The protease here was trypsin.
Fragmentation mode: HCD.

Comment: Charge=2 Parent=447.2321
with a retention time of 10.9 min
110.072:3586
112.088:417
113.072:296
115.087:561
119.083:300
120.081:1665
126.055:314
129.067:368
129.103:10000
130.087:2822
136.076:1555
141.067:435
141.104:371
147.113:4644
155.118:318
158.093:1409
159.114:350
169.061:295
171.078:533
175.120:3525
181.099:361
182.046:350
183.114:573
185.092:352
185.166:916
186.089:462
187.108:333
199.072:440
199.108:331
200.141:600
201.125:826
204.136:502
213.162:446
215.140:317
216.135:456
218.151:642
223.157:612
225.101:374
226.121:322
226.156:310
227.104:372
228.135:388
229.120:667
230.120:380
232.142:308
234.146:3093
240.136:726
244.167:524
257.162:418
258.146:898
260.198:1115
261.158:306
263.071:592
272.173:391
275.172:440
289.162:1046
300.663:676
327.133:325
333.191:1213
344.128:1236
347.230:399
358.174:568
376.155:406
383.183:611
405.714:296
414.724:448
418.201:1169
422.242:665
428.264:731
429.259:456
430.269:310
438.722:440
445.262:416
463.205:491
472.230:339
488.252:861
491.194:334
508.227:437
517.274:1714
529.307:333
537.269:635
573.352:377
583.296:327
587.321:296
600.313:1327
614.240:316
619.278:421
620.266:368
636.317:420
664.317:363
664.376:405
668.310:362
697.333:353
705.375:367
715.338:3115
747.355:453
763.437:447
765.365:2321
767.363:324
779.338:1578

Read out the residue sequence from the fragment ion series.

The precursor m/z of 447.2321 at charge 2+ translates to a neutral mass of 892.450 Da.

Reading the y ions from the C-terminus, with water plus a proton (19.018) as the start:
y1 147.113: +128.095 = K
y2 275.172: +128.059 = Q
y3 422.242: +147.070 = F
y4 537.269: +115.027 = D
y5 668.310: +131.041 = M
y6 765.365: +97.055 = P
How far from the last y ion to MH+? 128.09 = K

We read the b series from the N-terminus, starting from a proton (1.007):
b2 226.156: +225.149 = a gap that could be K + P
b4 472.230: +246.074 = a gap that could be D + M
b6 747.355: +275.125 = a gap that could be F + Q, or K + M(+15.99)
MH+ - H2O - last b ion: 128.09 = K

For the matched peptide, KPMDFQK, the calculated mass is 892.448 Da.

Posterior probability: 99%
Identified fragments:
Imm-F 120.081
y1-H2O 129.103
y1-NH3 130.087
y1 147.113
b2 226.156
y2-H2O 257.162
y2-NH3 258.146
y2 275.172
y6²⁺ 383.183
y3 422.242
prec-NH3²⁺ 438.722
b4 472.230
y4 537.269
y5 668.310
b6 747.355
y6 765.365